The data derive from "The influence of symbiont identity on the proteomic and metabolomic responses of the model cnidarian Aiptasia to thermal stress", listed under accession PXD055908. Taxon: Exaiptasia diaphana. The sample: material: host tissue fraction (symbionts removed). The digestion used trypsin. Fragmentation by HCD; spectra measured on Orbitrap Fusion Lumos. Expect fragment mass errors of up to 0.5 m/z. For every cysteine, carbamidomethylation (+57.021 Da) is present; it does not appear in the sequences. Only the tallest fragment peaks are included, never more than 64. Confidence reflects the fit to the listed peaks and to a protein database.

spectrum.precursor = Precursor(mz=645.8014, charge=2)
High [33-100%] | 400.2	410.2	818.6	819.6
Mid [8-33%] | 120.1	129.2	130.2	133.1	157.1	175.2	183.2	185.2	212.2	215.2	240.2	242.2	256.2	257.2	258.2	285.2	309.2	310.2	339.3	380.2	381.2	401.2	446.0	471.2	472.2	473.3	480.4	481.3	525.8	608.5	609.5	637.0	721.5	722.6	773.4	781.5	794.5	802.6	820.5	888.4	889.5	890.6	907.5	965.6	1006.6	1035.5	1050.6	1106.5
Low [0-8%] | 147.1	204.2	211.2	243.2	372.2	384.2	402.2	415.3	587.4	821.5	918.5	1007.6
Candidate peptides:
1. ALAFDADDGPNGK, 99%
Modified residues: none
Molecular formula: C55H83N15O21
Calculated monoisotopic mass: 1289.5888 Da
Error: -0.4 ppm
Backbone bonds with an ion: 9 of 12
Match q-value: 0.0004
Species: Exaiptasia diaphana
Residues whose order the peaks leave open: A1-L2, A6-D7, P10-N11
Annotation: 120.1 is imm F, 129.2 is y1-18, 147.1 is y1, 157.1 is a2, 185.2 is b2, 204.2 is y2, 256.2 is b3, 415.3 is y4, 472.2 is y5, 473.3 is y5 M+1, 587.4 is y6, 637.0 is p-18(2+), 773.4 is y8, 819.6 is b8, 820.5 is b8 M+1, 888.4 is y9, 1035.5 is y10, 1106.5 is y11